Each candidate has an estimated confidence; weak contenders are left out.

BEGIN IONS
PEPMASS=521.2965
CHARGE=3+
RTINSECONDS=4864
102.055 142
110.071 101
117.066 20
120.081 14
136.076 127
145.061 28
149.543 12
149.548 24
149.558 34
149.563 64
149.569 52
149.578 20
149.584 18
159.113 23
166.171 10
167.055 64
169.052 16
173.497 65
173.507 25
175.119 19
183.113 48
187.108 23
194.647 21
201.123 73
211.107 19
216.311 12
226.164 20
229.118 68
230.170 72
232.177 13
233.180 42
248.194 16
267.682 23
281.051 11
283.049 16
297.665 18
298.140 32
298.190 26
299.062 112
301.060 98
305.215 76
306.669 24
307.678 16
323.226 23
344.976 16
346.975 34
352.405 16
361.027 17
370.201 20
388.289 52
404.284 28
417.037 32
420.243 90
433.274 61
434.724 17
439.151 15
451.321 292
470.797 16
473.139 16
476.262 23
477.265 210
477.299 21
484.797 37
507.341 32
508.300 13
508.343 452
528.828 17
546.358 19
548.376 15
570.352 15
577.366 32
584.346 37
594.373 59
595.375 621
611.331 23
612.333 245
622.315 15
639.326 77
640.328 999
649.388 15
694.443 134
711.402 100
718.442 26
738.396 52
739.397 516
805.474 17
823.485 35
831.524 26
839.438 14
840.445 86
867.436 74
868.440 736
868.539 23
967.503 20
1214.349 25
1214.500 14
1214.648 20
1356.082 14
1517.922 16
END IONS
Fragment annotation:
| m/z | ion |
|---|---|
| 102.055 | immonium E |
| 117.066 | int. SG-CO |
| 136.076 | immonium Y |
| 145.061 | int. SG |
| 159.113 | int. VS-CO |
| 187.108 | int. VS |
| 201.123 | int. VE-CO |
| 211.107 | int. VE-H2O |
| 226.164 | y1^2 |
| 229.118 | int. VE |
| 298.190 | y3^2 |
| 305.215 | whole tag |
| 420.243 | b1 |
| 451.321 | y1 |
| 477.265 | b2 |
| 508.343 | y2 |
| 577.366 | y3-H2O |
| 595.375 | y3 |
| 612.333 | a3 |
| 622.315 | b3-H2O |
| 640.328 | b3 |
| 694.443 | y4 |
| 711.402 | a4 |
| 739.397 | b4 |
| 805.474 | y5-H2O |
| 823.485 | y5 |
| 840.445 | a5 |
| 868.440 | b5 |
| 967.503 | b6 |
Putative peptide: [TMTpro]-DGYVEVSGK[TMTpro] - 99%
Molecular formula: C57[13C]14H114N12[15N]4O22 | Share of listed intensity explained: 71% | Bonds covered: 8 of 8 | Residues whose order the peaks leave open: none

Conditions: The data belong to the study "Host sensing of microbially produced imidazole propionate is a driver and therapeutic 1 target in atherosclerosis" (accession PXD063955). Sample from Mus musculus. Cleaved with trypsin. The instrument in this experiment was Orbitrap Fusion; ions were fragmented by HCD.